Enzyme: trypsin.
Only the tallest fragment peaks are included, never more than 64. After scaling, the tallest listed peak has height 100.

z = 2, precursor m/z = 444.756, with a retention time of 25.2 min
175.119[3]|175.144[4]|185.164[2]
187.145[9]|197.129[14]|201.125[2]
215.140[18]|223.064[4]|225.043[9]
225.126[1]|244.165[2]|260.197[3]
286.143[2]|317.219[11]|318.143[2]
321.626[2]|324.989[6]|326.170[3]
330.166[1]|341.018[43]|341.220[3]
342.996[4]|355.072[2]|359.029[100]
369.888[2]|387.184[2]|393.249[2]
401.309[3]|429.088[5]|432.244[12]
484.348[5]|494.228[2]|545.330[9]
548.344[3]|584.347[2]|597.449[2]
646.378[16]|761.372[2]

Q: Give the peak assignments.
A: 215.14 = a2 | 225.13 = b2-H2O | 260.20 = y2 | 317.22 = y3 | 326.17 = b3-H2O | 330.17 = internal TLD | 432.24 = y4 | 545.33 = y5 | 646.38 = y6

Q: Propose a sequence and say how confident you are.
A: EITLDGLK (0.99)

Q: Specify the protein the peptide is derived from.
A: Protein FAM71E2 isoform X1 (FAM71E2, A0A8U0UZ66, Mustela putorius), residues 638 to 645; the same sequence is also encoded elsewhere (other genes: 1).

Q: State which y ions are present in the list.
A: y2, y3, y4, y5 and y6.

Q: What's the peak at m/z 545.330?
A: The peak at m/z 545.330 belongs to y5, i.e. the last 5 residues (LDGLK), charge 1+.